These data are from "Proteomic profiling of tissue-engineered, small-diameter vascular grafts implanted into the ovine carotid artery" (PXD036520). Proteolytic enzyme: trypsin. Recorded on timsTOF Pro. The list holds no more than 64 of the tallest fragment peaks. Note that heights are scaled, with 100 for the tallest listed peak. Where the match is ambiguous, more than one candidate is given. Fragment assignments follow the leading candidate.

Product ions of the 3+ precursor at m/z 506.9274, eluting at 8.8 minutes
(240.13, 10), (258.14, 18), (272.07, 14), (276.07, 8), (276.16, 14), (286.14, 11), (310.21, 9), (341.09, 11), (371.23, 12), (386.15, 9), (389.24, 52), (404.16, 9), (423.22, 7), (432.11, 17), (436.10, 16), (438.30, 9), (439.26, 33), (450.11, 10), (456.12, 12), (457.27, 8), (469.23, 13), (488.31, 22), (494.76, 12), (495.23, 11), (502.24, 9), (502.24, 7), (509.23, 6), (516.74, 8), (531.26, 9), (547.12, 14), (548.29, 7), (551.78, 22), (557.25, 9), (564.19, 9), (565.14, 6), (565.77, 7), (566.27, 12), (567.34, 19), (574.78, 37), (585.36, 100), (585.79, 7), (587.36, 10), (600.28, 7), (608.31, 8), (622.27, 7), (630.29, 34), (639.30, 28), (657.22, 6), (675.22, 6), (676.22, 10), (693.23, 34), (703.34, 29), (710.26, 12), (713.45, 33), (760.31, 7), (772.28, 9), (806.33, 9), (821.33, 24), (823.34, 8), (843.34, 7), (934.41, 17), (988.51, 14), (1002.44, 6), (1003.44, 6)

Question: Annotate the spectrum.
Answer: 276.16: y2 +EK, 389.24: y3 +L, 488.31: y4 +V, 585.36: y5 +P, 713.45: y6 +K, 988.51: y8 +C(cam)D, 494.76: y8^2, 574.78: y9^2 +C(cam), 639.30: y10^2 +E, 703.34: y11^2 +K, 469.23: y11^3, 371.23: b3 +LKE, 531.26: b4 +C(cam), 806.33: b6 +C(cam)D, 934.41: b7 +K, 565.77: b9^2 +PV, 258.14: y2-H2O, 567.34: y5-H2O, 630.29: y10-H2O^2, 276.07: internal C(cam)D, 404.16: internal C(cam)DK, 436.10: internal C(cam)C(cam)D, 439.26: internal PVLE, 450.11: internal EC(cam)C(cam), 564.19: internal C(cam)C(cam)DK, 565.14: internal EC(cam)C(cam)D

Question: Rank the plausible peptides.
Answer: LKEC(cam)C(cam)DKPVLEK
Reliability: 0.99